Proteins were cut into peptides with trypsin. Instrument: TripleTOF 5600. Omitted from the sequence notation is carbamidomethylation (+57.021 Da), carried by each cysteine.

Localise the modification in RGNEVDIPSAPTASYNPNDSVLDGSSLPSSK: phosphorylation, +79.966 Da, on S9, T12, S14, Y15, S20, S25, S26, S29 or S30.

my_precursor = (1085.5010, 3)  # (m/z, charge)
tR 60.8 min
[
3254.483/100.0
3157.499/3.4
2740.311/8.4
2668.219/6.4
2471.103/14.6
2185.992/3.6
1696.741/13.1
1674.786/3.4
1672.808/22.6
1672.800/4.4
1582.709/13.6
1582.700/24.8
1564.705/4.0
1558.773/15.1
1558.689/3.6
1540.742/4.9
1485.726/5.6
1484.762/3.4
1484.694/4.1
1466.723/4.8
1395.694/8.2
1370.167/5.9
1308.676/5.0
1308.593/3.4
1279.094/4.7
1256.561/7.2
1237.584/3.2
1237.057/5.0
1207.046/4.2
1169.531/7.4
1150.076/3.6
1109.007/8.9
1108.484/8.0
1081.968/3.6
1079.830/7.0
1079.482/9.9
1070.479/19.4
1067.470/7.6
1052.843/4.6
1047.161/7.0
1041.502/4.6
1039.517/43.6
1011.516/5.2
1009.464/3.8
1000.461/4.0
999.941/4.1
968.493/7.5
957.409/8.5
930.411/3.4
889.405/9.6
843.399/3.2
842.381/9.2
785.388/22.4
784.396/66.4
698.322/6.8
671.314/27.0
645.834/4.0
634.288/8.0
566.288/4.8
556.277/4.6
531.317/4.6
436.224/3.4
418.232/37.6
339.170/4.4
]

The fragment evidence, y6 at 698.322 and b25^2+ at 1279.094, agrees with S26 but not with S25. Supporting ion data: y4 at 418.232 and y5 at 531.317. Fit: S26, not S29. Take y4 at 418.232 and y5 at 531.317: this evidence fits S26 and not S30. The modification lies on S26, hence RGNEVDIPSAPTASYNPNDSVLDGSS[Phospho]LPSSK.

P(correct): 85%
Alternatives: RGNEVDIPSAPTASYNPNDSVLDGS[Phospho]SLPSSK, 10%
Fragment annotation (best match): 418.232 (y4) | 531.317 (y5) | 698.322 (y6) | 842.381 (y8) | 957.409 (y9) | 1070.479 (y10) | 1169.531 (y11) | 1256.561 (y12) | 1582.700 (y15) | 1696.741 (y16) | 930.411 (y17^2+) | 1108.484 (y21^2+) | 2471.103 (y24) | 556.277 (b5) | 671.314 (b6) | 784.396 (b7) | 968.493 (b9) | 1039.517 (b10) | 1308.676 (b13) | 1395.694 (b14) | 1558.773 (b15) | 1672.800 (b16) | 1207.046 (b23^2+) | 1279.094 (b25^2+) | 1564.705 (y15-H2O) | 645.834 (b13-H2O^2+) | 1540.742 (b15-H2O) | 1370.167 (b27-H3PO4^2+) | 1052.843 (p-H3PO4^3+) | 1079.482 (p-H2O^3+) | 1079.830 (p-NH3^3+) | 3254.483 (p) | 634.288 (int PTASYN)